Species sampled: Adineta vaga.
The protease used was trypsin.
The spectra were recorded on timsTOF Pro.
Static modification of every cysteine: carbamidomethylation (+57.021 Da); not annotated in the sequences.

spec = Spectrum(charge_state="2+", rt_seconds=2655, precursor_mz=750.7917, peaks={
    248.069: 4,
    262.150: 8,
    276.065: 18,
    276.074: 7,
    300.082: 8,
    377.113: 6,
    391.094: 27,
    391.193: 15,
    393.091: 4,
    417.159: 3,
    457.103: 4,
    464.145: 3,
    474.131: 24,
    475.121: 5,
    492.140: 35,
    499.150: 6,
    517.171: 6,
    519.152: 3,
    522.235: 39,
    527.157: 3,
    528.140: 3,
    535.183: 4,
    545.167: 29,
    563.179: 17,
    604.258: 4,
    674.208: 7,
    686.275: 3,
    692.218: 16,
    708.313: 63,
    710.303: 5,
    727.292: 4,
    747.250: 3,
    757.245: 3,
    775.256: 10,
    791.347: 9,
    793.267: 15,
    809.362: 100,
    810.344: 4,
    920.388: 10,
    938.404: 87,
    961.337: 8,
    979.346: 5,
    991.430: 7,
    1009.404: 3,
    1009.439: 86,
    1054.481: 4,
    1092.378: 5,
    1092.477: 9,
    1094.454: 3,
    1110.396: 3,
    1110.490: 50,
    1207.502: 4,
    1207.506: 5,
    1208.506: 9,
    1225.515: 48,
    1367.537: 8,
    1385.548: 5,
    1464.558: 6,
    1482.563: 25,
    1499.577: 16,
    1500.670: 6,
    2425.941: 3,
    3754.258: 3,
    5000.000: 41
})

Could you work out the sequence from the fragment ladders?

Since the precursor at m/z 750.7917 has charge 2+, its neutral mass is 1499.569 Da.

y ions in order from the C-terminus, measured from water plus a proton (19.018):
y2 262.150: +243.132 = perhaps D + K, or R + S (order unknown)
y3 391.193: +129.043 = E
y4 522.235: +131.042 = M
y5 708.313: +186.078 = W
y6 809.362: +101.049 = T
y7 938.404: +129.042 = E
y8 1009.439: +71.035 = A
y9 1110.490: +101.051 = T
y10 1225.515: +115.025 = D
y11 1385.548: +160.033 = C(+57.02)
From the final y ion to the whole peptide (MH+): 115.03 = D

The b ions, taken from the N-terminus, build up from a proton (1.007):
b2 276.065: +275.058 = perhaps C(+57.02) + D (order unknown)
b3 391.094: +115.029 = D
b4 492.140: +101.046 = T
b5 563.179: +71.039 = A
b6 692.218: +129.039 = E
b7 793.267: +101.049 = T
b8 979.346: +186.079 = W
b9 1110.396: +131.050 = M
From the last b ion to the whole peptide (MH+ - H2O): 372.17 = tentatively W + W

Result: DCDTAETWME[243.132], incomplete where a mass is shown.

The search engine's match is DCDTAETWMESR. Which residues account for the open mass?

SR weighs 243.133, for the gap of 243.132.
Peptide mass: 1499.566 Da (calculated).

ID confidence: 0.99
Annotated peaks: 248.069 = a(2)+, 262.150 = y(2)+, 276.065 = b(2)+, 377.113 = internal CDT, 391.094 = b(3)+, 391.193 = y(3)+, 417.159 = internal DTAE, 464.145 = a(4)+, 474.131 = b(4)-H2O+, 492.140 = b(4)+, 522.235 = y(4)+, 535.183 = a(5)+, 545.167 = b(5)-H2O+, 563.179 = b(5)+, 604.258 = y(10)-H2O++, 674.208 = b(6)-H2O+, 692.218 = b(6)+, 708.313 = y(5)+, 775.256 = b(7)-H2O+, 791.347 = y(6)-H2O+, 793.267 = b(7)+, 809.362 = y(6)+, 920.388 = y(7)-H2O+, 938.404 = y(7)+, 961.337 = b(8)-H2O+, 979.346 = b(8)+, 991.430 = y(8)-H2O+, 1009.439 = y(8)+, 1092.378 = b(9)-H2O+, 1092.477 = y(9)-H2O+, 1110.396 = b(9)+, 1110.490 = y(9)+, 1207.506 = y(10)-H2O+, 1225.515 = y(10)+, 1367.537 = y(11)-H2O+, 1385.548 = y(11)+